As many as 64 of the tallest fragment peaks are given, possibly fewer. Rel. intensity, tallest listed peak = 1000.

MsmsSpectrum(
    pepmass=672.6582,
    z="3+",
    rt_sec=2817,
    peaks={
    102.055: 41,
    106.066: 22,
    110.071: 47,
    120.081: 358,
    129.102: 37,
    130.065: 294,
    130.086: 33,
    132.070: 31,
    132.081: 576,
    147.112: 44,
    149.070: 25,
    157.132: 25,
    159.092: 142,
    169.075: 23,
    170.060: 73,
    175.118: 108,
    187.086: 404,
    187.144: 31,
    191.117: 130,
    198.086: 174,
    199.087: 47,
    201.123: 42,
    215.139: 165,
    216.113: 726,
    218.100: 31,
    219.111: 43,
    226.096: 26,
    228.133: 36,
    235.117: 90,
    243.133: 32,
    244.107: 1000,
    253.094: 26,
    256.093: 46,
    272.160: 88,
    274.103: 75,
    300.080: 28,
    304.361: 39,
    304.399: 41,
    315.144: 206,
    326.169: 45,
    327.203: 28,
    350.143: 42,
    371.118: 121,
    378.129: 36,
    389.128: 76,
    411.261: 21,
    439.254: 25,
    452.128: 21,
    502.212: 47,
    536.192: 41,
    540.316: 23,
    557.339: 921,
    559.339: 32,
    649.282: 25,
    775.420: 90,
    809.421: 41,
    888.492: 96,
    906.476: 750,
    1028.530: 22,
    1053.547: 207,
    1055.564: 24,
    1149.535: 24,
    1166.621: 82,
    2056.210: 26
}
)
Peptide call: GWAFDDSALFPHDPSVVR
Confidence: very likely
PTMs: none | Matched intensity: 64% | Bonds covered: 8 of 17 | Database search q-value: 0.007 | Observed mass: 2014.953 Da | Order not shown by the fragments: G1-W2, F4-A8, H12-D13, P14-V17
Ion assignments:
110.071 imm H
120.081 imm F
159.092 imm W
175.118 y1
191.117 int. AF-CO
216.113 a2
219.111 int. AF
226.096 b2-H2O
235.117 int. PH
244.107 b2
253.094 int. HD
256.093 int. DSA-H2O
272.160 int. SAL
274.103 int. DSA
315.144 b3
350.143 int. PHD
378.129 int. FDD
389.128 int. DDSA
540.316 y5-NH3
557.339 y5
809.421 y7
906.476 y8
1053.547 y9
1166.621 y10

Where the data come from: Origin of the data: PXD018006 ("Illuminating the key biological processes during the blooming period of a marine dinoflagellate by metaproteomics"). The sample was obtained from Prorocentrum donghaiense. Digest: trypsin. Spectra were acquired by HCD fragmentation; the instrument was Q Exactive HF.